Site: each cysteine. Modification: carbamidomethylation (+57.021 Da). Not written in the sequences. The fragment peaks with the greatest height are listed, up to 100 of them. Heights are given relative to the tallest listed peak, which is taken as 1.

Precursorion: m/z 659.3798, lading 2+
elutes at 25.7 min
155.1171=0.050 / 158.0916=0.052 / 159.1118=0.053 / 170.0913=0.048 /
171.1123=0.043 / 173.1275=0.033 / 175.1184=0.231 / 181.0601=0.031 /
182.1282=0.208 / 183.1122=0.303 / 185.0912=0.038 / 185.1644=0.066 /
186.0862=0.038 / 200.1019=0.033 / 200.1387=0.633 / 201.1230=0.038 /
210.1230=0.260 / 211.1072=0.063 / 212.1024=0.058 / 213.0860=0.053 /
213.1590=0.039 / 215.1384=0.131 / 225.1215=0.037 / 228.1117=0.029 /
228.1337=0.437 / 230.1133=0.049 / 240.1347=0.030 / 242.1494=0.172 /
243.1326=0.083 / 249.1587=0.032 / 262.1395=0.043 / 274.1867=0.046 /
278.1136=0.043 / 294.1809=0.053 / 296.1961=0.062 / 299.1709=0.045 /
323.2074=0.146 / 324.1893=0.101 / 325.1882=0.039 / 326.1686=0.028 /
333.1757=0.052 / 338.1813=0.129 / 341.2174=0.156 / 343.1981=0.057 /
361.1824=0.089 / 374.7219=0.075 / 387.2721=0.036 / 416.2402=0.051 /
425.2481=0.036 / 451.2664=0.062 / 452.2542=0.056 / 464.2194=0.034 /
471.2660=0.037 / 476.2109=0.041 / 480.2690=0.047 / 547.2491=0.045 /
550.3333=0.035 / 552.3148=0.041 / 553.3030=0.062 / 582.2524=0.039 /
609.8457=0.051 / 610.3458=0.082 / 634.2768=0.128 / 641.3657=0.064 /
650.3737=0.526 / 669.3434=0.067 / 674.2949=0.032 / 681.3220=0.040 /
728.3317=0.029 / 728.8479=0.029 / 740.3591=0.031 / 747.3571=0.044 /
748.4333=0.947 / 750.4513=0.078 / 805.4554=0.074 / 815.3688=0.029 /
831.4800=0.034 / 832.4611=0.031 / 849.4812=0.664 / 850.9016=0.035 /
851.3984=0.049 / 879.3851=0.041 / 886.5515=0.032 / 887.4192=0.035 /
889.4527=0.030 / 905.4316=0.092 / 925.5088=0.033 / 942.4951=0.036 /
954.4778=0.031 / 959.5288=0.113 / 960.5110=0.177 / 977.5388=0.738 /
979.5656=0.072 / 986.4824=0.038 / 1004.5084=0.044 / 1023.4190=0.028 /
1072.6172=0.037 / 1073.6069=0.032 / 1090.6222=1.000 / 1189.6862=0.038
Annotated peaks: 175.12 y1 +R; 274.19 y2 +V; 387.27 y3 +I; 550.33 y4 +Y; 748.43 y6 +PT; 374.72 y6^2; 849.48 y7 +T; 425.25 y7^2; 977.54 y8 +Q; 1090.62 y9 +I; 1189.69 y10 +V; 228.13 b2 +QV; 341.22 b3 +I; 158.09 y1-NH3; 832.46 y7-NH3; 416.24 y7-H2O^2; 959.53 y8-H2O; 960.51 y8-NH3; 480.27 y8-H2O^2; 1072.62 y9-H2O; 210.12 b2-H2O; 211.11 b2-NH3; 323.21 b3-H2O; 324.19 b3-NH3; 451.27 b4-H2O; 452.25 b4-NH3; 552.31 b5-H2O; 200.14 a2; 650.37 parent-H2O^2; 185.16 internal VI-CO; 212.10 internal QT-H2O; 213.16 internal VI; 230.11 internal QT; 242.15 internal IQ; 325.19 internal IQT-H2O; 343.20 internal IQT
Assignment: QVIQTPTYIVR
Confidence: 99%
Modifications: none
Molecular formula: C60H100N16O17
Calculated monoisotopic mass: 1316.7452 Da
Mass error: -0.1 ppm
Matched intensity: 67%
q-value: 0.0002
Precursor neutral mass: 1316.745 Da

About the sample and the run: The sample was prepared from Nicotiana benthamiana. Recorded for this sample: material: leaf. Cleaved with trypsin. Setup: Q Exactive, HCD.